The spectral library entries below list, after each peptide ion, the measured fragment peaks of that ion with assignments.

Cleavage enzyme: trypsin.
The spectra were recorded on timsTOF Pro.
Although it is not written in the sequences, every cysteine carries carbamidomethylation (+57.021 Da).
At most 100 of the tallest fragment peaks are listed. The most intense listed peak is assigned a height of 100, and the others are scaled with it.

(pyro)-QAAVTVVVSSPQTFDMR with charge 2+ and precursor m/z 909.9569
Masse 255.152, Int. 3 / Masse 289.131, Int. 4 y(2)-17 / Masse 303.182, Int. 3 / Masse 306.154, Int. 5 / Masse 325.189, Int. 8
Masse 345.120, Int. 7 / Masse 353.181, Int. 6 b(4) / Masse 354.178, Int. 3 / Masse 376.184, Int. 4 / Masse 394.171, Int. 4
Masse 429.246, Int. 3 / Masse 436.217, Int. 71 b(5)-18 / Masse 438.152, Int. 4 / Masse 447.256, Int. 8 / Masse 450.268, Int. 3
Masse 454.228, Int. 45 b(5) / Masse 456.150, Int. 19 / Masse 457.240, Int. 4 / Masse 463.217, Int. 9 / Masse 491.725, Int. 3
Masse 495.223, Int. 4 / Masse 501.199, Int. 3 / Masse 501.214, Int. 4 / Masse 506.204, Int. 8 / Masse 507.296, Int. 3
Masse 524.220, Int. 4 / Masse 526.266, Int. 4 / Masse 531.314, Int. 4 / Masse 535.285, Int. 100 b(6)-18 / Masse 535.315, Int. 3
Masse 541.245, Int. 7 / Masse 547.327, Int. 5 / Masse 553.297, Int. 67 b(6) / Masse 561.325, Int. 5 / Masse 568.258, Int. 8 y(4)
Masse 569.238, Int. 41 / Masse 608.308, Int. 3 / Masse 615.364, Int. 4 / Masse 631.279, Int. 3 / Masse 652.365, Int. 77 b(7)
Masse 652.407, Int. 3 / Masse 653.414, Int. 4 / Masse 656.276, Int. 4 / Masse 658.395, Int. 3 / Masse 665.323, Int. 9
Masse 669.306, Int. 3 y(5) / Masse 682.319, Int. 28 / Masse 690.352, Int. 4 / Masse 704.379, Int. 5 / Masse 715.855, Int. 3
Masse 730.356, Int. 6 / Masse 731.851, Int. 5 / Masse 733.866, Int. 6 y(13)^2+ / Masse 746.408, Int. 4 / Masse 751.432, Int. 29 b(8)
Masse 759.378, Int. 8 / Masse 777.387, Int. 8 / Masse 778.411, Int. 3 / Masse 780.349, Int. 4 / Masse 795.399, Int. 4
Masse 795.421, Int. 3 / Masse 797.392, Int. 6 / Masse 820.453, Int. 6 b(9)-18 / Masse 833.417, Int. 4 / Masse 838.421, Int. 3
Masse 866.416, Int. 4 / Masse 888.471, Int. 5 / Masse 890.404, Int. 15 / Masse 894.413, Int. 62 y(7) / Masse 894.884, Int. 3
Masse 896.435, Int. 6 / Masse 900.335, Int. 5 / Masse 900.390, Int. 6 / Masse 901.901, Int. 7 / Masse 905.488, Int. 10
Masse 905.741, Int. 9 / Masse 911.929, Int. 9 / Masse 958.824, Int. 3 / Masse 961.446, Int. 8 / Masse 981.445, Int. 48 y(8)
Masse 988.392, Int. 6 / Masse 1024.421, Int. 36 / Masse 1027.422, Int. 4 / Masse 1033.457, Int. 4 / Masse 1068.475, Int. 67 y(9)
Masse 1074.526, Int. 9 / Masse 1137.520, Int. 8 / Masse 1138.503, Int. 5 / Masse 1139.500, Int. 12 / Masse 1167.543, Int. 52 y(10)
Masse 1250.586, Int. 9 / Masse 1260.617, Int. 4 / Masse 1266.616, Int. 20 y(11) / Masse 1267.611, Int. 24 y(11) iso1 / Masse 1291.583, Int. 3
Masse 1817.860, Int. 15 / Masse 2230.209, Int. 8 / Masse 2726.199, Int. 16 / Masse 2729.213, Int. 23 / Masse 2848.315, Int. 7
Confidence: high

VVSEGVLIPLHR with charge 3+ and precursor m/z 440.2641
Masse 162.202, Int. 6 / Masse 222.086, Int. 5 / Masse 231.144, Int. 2 / Masse 239.117, Int. 6 / Masse 250.167, Int. 4
Masse 260.148, Int. 4 / Masse 264.096, Int. 2 / Masse 274.102, Int. 12 int. SEG / Masse 275.260, Int. 2 / Masse 290.284, Int. 6
Masse 295.140, Int. 9 / Masse 300.628, Int. 4 / Masse 308.124, Int. 5 / Masse 311.970, Int. 1 / Masse 325.222, Int. 3
Masse 328.168, Int. 5 / Masse 337.150, Int. 6 / Masse 345.177, Int. 17 / Masse 348.208, Int. 4 / Masse 349.205, Int. 3
Masse 352.184, Int. 2 / Masse 354.177, Int. 4 / Masse 369.210, Int. 6 / Masse 372.152, Int. 3 / Masse 373.174, Int. 3 int. VSEG
Masse 374.176, Int. 4 / Masse 375.212, Int. 3 / Masse 388.146, Int. 4 / Masse 390.225, Int. 3 / Masse 392.154, Int. 3
Masse 408.235, Int. 10 y(3)-17 / Masse 409.212, Int. 6 / Masse 410.236, Int. 2 / Masse 415.220, Int. 3 b(4) / Masse 419.200, Int. 4
Masse 422.254, Int. 5 / Masse 425.257, Int. 6 y(3) / Masse 427.219, Int. 5 / Masse 444.261, Int. 2 / Masse 444.274, Int. 5 y(8)-17^2+
Masse 445.246, Int. 9 / Masse 447.185, Int. 4 / Masse 456.280, Int. 5 / Masse 462.274, Int. 3 / Masse 463.974, Int. 3
Masse 468.242, Int. 9 / Masse 475.255, Int. 3 / Masse 478.210, Int. 2 / Masse 480.308, Int. 3 / Masse 481.292, Int. 2
Masse 486.246, Int. 8 / Masse 488.280, Int. 4 / Masse 504.306, Int. 4 y(4)-18 / Masse 505.290, Int. 6 y(4)-17 / Masse 506.290, Int. 8
Masse 522.314, Int. 100 y(4) / Masse 522.348, Int. 4 / Masse 522.388, Int. 7 / Masse 524.320, Int. 2 / Masse 527.287, Int. 5
Masse 536.268, Int. 4 / Masse 553.308, Int. 2 b(6)-18 / Masse 567.311, Int. 2 / Masse 572.342, Int. 2 / Masse 588.325, Int. 3
Masse 593.295, Int. 2 / Masse 635.403, Int. 17 y(5) / Masse 637.404, Int. 6 / Masse 677.333, Int. 4 / Masse 688.458, Int. 2
Masse 719.351, Int. 6 / Masse 731.460, Int. 4 y(6)-17 / Masse 748.481, Int. 74 y(6) / Masse 847.553, Int. 3 y(7) / Masse 848.555, Int. 4
Masse 904.570, Int. 31 y(8) / Masse 1033.636, Int. 2 / Masse 1120.664, Int. 2 y(10)
Confidence: high

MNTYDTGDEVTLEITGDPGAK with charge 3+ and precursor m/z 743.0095
Masse 246.090, Int. 5 b(2) / Masse 348.138, Int. 8 / Masse 353.211, Int. 4 / Masse 355.084, Int. 4 / Masse 372.224, Int. 94 y(4)
Masse 388.191, Int. 7 / Masse 389.131, Int. 4 int. DTGD / Masse 398.168, Int. 4 / Masse 403.142, Int. 8 int. TGDE / Masse 413.130, Int. 4
Masse 442.195, Int. 7 / Masse 464.206, Int. 4 / Masse 492.188, Int. 13 b(4)-18 / Masse 494.186, Int. 8 int. NTYD / Masse 497.159, Int. 5
Masse 514.188, Int. 9 / Masse 516.236, Int. 5 / Masse 516.271, Int. 4 / Masse 518.166, Int. 7 / Masse 532.080, Int. 4
Masse 540.258, Int. 4 / Masse 542.297, Int. 4 / Masse 544.271, Int. 52 y(6) / Masse 544.302, Int. 4 / Masse 567.230, Int. 6
Masse 570.446, Int. 4 / Masse 582.932, Int. 9 / Masse 592.260, Int. 7 / Masse 596.737, Int. 10 / Masse 605.243, Int. 13
Masse 605.739, Int. 17 / Masse 608.204, Int. 5 b(5)-17 / Masse 614.749, Int. 4 / Masse 615.300, Int. 5 / Masse 620.214, Int. 8
Masse 623.298, Int. 4 / Masse 626.232, Int. 17 / Masse 626.312, Int. 6 / Masse 645.319, Int. 100 y(7) / Masse 665.236, Int. 4
Masse 670.289, Int. 4 / Masse 679.747, Int. 4 / Masse 680.687, Int. 4 / Masse 683.343, Int. 4 / Masse 688.784, Int. 4
Masse 703.784, Int. 4 / Masse 706.257, Int. 5 / Masse 708.271, Int. 7 b(6)-18 / Masse 711.254, Int. 4 / Masse 719.256, Int. 12
Masse 719.278, Int. 4 / Masse 721.230, Int. 4 / Masse 726.275, Int. 5 b(6) / Masse 727.277, Int. 6 / Masse 733.322, Int. 5
Masse 734.303, Int. 8 / Masse 741.340, Int. 6 / Masse 747.336, Int. 4 / Masse 758.404, Int. 81 y(8) / Masse 782.283, Int. 5
Masse 797.383, Int. 5 / Masse 802.403, Int. 4 / Masse 817.886, Int. 5 / Masse 832.377, Int. 5 / Masse 832.891, Int. 4
Masse 841.411, Int. 4 / Masse 848.397, Int. 5 / Masse 851.409, Int. 6 / Masse 869.432, Int. 5 y(9)-18 / Masse 870.430, Int. 10
Masse 881.350, Int. 5 / Masse 887.447, Int. 77 y(9) / Masse 887.874, Int. 4 / Masse 890.468, Int. 7 / Masse 898.330, Int. 16 b(8)
Masse 898.374, Int. 4 / Masse 915.414, Int. 6 / Masse 942.439, Int. 4 / Masse 950.488, Int. 7 / Masse 951.486, Int. 9
Masse 953.430, Int. 5 / Masse 960.415, Int. 4 / Masse 983.348, Int. 4 / Masse 992.349, Int. 4 / Masse 1001.534, Int. 10
Masse 1004.993, Int. 4 / Masse 1009.357, Int. 8 b(9)-18 / Masse 1027.368, Int. 34 b(9) / Masse 1101.575, Int. 14 y(11) / Masse 1109.409, Int. 4 b(10)-17
Masse 1126.432, Int. 12 b(10) / Masse 1130.553, Int. 4 / Masse 1182.466, Int. 10 / Masse 1192.452, Int. 4 / Masse 1209.469, Int. 16 b(11)-18
Masse 1211.468, Int. 12 / Masse 1228.497, Int. 5 / Masse 1306.602, Int. 4 / Masse 1745.805, Int. 29 / Masse 1752.909, Int. 7
Confidence: high